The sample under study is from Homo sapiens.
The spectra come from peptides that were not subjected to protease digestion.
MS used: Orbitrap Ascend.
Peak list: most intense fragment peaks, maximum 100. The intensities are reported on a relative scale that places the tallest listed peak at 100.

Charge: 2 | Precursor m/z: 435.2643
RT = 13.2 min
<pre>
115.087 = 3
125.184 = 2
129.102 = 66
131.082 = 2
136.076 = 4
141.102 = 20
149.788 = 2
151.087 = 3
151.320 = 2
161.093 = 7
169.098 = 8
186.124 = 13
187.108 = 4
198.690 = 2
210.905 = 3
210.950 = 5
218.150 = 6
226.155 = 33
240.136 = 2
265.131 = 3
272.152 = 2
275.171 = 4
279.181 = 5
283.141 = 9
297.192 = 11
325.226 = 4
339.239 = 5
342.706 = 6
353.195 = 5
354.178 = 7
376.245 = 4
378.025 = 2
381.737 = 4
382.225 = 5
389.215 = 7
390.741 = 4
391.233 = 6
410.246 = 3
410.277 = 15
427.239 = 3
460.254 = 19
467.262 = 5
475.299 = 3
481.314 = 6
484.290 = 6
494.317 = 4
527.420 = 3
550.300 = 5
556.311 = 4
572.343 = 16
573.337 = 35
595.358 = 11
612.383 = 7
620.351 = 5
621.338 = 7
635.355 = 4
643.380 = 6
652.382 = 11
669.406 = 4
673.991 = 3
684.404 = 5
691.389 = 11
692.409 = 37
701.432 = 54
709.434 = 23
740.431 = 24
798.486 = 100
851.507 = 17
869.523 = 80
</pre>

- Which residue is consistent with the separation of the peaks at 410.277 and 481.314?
  The difference is 71.037, which corresponds to alanine (A), residue mass 71.037.

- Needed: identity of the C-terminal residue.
  It is alanine (A).

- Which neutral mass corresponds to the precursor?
  It comes to 868.514 Da, via (m/z − 1.00728) × 2.

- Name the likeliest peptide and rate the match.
  APKIANGKA (almost certain)

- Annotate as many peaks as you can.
  141.102 (a2), 151.087 (b2-H2O), 169.098 (b2), 186.124 (internal-GK), 218.150 (y2), 226.155 (internal-PK), 275.171 (y3), 279.181 (b3-H2O), 297.192 (b3), 339.239 (internal-PKI), 342.706 (y7-NH3(2+)), 381.737 (b8-H2O(2+)), 382.225 (b8-NH3(2+)), 389.215 (y4), 390.741 (b8(2+)), 391.233 (y8-NH3(2+)), 410.277 (b4), 460.254 (y5), 481.314 (b5), 556.311 (y6-NH3), 573.337 (y6), 595.358 (b6), 635.355 (b7-NH3), 652.382 (b7), 684.404 (y7-NH3), 701.432 (y7), 798.486 (y8), 869.523 (precursor)

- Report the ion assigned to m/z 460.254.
  It is y5 at m/z 460.254: the last 5 residues (ANGKA), charge 1+.

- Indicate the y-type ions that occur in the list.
  y2, y3, y4, y5, y6, y7 and y8.

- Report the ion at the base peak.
  You are looking at y8 at m/z 798.486, which corresponds to the last 8 residues (PKIANGKA), charge 1+.

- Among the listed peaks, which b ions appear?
  b2, b3, b4, b5, b6, b7 and b8.